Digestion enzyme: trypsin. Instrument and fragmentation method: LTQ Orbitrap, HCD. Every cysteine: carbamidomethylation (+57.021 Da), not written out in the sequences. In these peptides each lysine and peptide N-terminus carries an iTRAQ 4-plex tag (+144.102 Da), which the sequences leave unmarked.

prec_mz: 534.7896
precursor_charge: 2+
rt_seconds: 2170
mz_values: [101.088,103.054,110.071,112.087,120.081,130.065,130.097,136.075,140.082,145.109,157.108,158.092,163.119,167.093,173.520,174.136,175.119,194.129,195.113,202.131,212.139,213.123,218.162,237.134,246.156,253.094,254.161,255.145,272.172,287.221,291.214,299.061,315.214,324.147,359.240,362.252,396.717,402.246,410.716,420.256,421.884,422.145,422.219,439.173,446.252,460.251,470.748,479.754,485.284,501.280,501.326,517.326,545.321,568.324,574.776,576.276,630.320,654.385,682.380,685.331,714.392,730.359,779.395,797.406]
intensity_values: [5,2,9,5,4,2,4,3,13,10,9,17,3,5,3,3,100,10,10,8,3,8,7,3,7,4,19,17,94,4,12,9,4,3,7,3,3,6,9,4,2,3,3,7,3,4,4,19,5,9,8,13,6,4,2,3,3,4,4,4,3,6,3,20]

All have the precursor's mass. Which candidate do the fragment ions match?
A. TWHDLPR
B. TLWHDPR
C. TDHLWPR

B, TLWHDPR. Matched fragment ions of the b and y series: 4 for A, 7 for B and 4 for C.

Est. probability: 99%
Fragment matches:
- y(1) +R, 175.12
- y(2) +P, 272.17
- b(1) +T, 246.16
- b(2) +L, 359.24
- b(3) +W, 545.32
- b(4) +H, 682.38
- b(5) +D, 797.41
- y(1)-H2O, 157.11
- y(1)-NH3, 158.09
- y(2)-H2O, 254.16
- y(2)-NH3, 255.15
- b(5)-H2O, 779.40
- a(1), 218.16
- a(3), 517.33
- a(4), 654.39
- HD internal, 253.09
- WH internal, 324.15
- WHD internal, 439.17
- H immonium, 110.07
- R-NH3 immonium, 112.09
- tag ion, 145.11